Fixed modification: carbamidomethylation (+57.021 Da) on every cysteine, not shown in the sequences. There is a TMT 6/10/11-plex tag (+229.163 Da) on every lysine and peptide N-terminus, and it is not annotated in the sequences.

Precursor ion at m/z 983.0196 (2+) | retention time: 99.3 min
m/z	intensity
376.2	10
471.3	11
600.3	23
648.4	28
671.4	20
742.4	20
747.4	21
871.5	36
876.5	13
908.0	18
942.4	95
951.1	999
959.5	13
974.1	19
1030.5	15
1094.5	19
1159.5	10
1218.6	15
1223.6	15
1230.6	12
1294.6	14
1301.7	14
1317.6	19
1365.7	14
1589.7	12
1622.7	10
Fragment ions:
376.2 y1
648.4 y4
747.4 y5
876.5 y6
471.3 b2
600.3 b3
671.4 b4
742.4 b5
871.5 b6
942.4 b7
1218.6 b9
1317.6 b10
1589.7 b13
Sequence: LQEAAEAM(+15.99)EVSNAK
Assignment confidence: very strong
Formula: C77[13C]8H143N19[15N]2O29S
Theoretical neutral mass: 1964.0290 Da
Mass error: -2.2 ppm
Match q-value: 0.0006
Protein: Myosin, heavy chain 15 (Myh15, E9Q264)
Location: 1388-1401
Protein's organism: Mus musculus
Residues the ladder does not order: L1-Q2, S11-A13

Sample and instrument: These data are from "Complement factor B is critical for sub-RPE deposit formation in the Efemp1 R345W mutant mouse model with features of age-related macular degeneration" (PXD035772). The sample was prepared from Mus musculus. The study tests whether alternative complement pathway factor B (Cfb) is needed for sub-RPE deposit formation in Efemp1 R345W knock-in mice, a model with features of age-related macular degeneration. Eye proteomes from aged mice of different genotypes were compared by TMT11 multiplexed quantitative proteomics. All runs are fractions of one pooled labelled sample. The digesting enzyme was trypsin. Fragmentation: CID; instrument: Orbitrap Fusion Lumos. Fragments were measured at unit resolution, so match them within 0.5 m/z.